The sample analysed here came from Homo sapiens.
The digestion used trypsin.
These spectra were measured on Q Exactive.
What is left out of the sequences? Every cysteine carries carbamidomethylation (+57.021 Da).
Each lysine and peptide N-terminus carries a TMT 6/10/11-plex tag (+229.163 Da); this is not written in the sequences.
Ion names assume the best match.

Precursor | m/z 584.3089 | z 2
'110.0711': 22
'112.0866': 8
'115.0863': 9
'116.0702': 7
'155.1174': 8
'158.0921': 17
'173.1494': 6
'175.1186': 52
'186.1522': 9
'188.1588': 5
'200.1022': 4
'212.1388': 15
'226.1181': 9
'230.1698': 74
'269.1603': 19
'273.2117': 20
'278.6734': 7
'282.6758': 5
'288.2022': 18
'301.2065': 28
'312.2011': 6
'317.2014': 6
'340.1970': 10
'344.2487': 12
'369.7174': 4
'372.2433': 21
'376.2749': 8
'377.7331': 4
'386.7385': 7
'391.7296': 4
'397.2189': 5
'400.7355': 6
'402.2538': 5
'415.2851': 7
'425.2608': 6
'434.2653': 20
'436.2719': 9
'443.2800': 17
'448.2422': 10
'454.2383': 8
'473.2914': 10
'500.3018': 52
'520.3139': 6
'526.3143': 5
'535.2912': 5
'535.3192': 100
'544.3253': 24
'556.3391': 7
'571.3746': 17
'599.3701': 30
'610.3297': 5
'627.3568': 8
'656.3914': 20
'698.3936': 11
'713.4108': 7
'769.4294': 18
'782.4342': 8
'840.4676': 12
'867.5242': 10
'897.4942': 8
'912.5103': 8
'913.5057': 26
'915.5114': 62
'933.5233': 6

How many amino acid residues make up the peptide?
Residue count: 10.

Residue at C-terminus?
Residue: arginine (R).

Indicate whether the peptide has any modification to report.
Yes, as follows: phosphorylation on S8.

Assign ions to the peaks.
175.12: y1 +R, 288.20: y2 +L, 301.21: b1 +A, 372.24: b2 +A, 443.28: b3 +A, 500.30: b4 +G, 599.37: b5 +V, 656.39: b6 +G, 713.41: b7 +G, 158.09: y1-NH3, 627.36: y7-H3PO4, 698.39: y8-H3PO4, 769.43: y9-H3PO4, 782.43: b8-H3PO4, 273.21: a1, 344.25: a2, 415.29: a3, 571.37: a5, 535.32: precursor-H3PO4++, 200.10: internal AAG, 112.09: R-NH3 immonium, 230.17: cleaved tag

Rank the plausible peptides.
- AAAGVGGS(ph)LR - confident

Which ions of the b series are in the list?
b1, b2, b3, b4, b5, b6 and b7.